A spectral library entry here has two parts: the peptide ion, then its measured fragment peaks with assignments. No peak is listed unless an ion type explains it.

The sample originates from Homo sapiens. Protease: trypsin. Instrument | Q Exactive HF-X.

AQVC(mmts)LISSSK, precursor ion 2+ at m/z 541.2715
129.102 18 y1-H2O
147.112 20 y1
183.075 42 b2-NH3
200.103 100 b2
321.172 18 y3
362.156 19 VC(mmts)L internal
408.206 50 y4
521.289 24 y5
783.373 42 y7
882.441 74 y8
Match confidence: high, 99%

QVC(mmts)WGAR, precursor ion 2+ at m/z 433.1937
158.092 37 y1-NH3
159.091 40 Imm-W
175.119 100 y1
303.177 44 y3
489.258 21 y4
638.249 27 y5
Match confidence: high, 98%